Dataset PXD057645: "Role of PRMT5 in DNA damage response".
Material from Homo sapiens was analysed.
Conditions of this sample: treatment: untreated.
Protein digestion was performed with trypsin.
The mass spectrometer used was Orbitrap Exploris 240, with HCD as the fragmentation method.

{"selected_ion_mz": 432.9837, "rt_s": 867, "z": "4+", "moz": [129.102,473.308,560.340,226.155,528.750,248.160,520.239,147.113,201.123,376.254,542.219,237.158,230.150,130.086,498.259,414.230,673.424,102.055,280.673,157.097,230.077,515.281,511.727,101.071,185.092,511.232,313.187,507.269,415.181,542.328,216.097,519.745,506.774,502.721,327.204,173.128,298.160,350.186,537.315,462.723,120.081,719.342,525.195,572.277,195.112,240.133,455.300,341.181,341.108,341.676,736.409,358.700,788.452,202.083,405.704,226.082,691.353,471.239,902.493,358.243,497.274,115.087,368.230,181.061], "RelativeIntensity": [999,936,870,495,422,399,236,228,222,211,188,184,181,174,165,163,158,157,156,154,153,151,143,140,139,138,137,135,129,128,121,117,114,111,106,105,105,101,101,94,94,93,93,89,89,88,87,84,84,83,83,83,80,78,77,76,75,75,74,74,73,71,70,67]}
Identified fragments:
- 101.071: Imm-Q
- 102.055: Imm-E
- 129.102: b2^2+
- 130.086: y1-NH3
- 147.113: y1
- 157.097: internal PS-CO
- 173.128: internal IS-CO
- 185.092: internal PS
- 201.123: internal IS
- 202.083: internal ND-CO
- 216.097: internal SQ
- 226.155: internal PK
- 230.077: internal ND
- 230.150: y2-H2O
- 237.158: y4^2+
- 248.160: y2
- 280.673: y5^2+
- 298.160: b5-NH3^2+
- 313.187: internal SPK
- 327.204: internal PKT
- 341.181: b6-H2O^2+
- 341.676: b6-NH3^2+
- 350.186: b6^2+
- 358.243: a3
- 368.230: b3-H2O
- 376.254: y3
- 405.704: b7-NH3^2+
- 455.300: y4-H2O
- 462.723: b8-NH3^2+
- 471.239: b8^2+
- 473.308: y4
- 497.274: b4-H2O
- 498.259: b4-NH3
- 506.774: y9-H2O^2+
- 507.269: y9-NH3^2+
- 515.281: b4
- 519.745: b9-H2O^2+
- 520.239: b9-NH3^2+
- 528.750: b9^2+
- 542.219: internal PSQND
- 542.328: y5-H2O
- 560.340: y5
- 673.424: y6
- 788.452: y7
- 902.493: y8
Shortlist:
1. KKEEPSQNDISPKTK (0.99)
Mods: none
Error: +0.2 ppm
Bonds covered: 11 of 14
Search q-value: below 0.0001
From protein: Nucleolar RNA helicase 2 (DDX21, Q9NR30)
Location: 79-93
Organism: Homo sapiens
Neutral mass: 1727.906 Da
Order taken from the database: P5-S6